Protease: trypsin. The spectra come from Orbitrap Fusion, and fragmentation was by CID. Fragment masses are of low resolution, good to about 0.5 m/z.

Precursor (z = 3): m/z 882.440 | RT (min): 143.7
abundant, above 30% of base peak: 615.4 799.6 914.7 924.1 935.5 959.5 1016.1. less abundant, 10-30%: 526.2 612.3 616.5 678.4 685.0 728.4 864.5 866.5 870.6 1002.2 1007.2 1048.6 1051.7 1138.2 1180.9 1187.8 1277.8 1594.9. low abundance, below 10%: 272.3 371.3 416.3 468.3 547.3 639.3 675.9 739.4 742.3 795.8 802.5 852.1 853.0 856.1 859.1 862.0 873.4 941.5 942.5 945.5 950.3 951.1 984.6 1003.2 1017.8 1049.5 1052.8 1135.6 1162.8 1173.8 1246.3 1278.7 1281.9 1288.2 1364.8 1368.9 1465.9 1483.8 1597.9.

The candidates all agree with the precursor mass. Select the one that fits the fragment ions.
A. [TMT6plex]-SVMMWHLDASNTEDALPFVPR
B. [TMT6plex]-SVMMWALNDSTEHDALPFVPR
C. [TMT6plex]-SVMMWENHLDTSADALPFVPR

Result: B, [TMT6plex]-SVMMWALNDSTEHDALPFVPR. Matches (b and y ions) = 17 for A, 34 for B and 19 for C.

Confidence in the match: 0.99
Assignments: 272.3 y2 +PR; 371.3 y3 +V; 615.4 y5 +PF; 728.4 y6 +L; 799.6 y7 +A; 914.7 y8 +D; 1051.7 y9 +H; 526.2 y9^2; 1180.9 y10 +E; 1281.9 y11 +T; 1368.9 y12 +S; 685.0 y12^2; 1483.8 y13 +D; 1597.9 y14 +N; 856.1 y15^2 +L; 984.6 y17^2 +WA; 416.3 b2 +[TMT6plex]-SV; 547.3 b3 +M; 678.4 b4 +M; 864.5 b5 +W; 935.5 b6 +A; 1048.6 b7 +L; 1162.8 b8 +N; 1277.8 b9 +D; 1364.8 b10 +S; 1465.9 b11 +T; 1594.9 b12 +E; 866.5 b13^2 +H; 924.1 b14^2 +D; 959.5 b15^2 +A; 1016.1 b16^2 +L; 1138.2 b18^2 +PF; 1187.8 b19^2 +V; 1007.2 b16-H2O^2; 616.5 y5 13C; 1049.5 b7 13C; 1052.8 y9 13C; 1278.7 b9 13C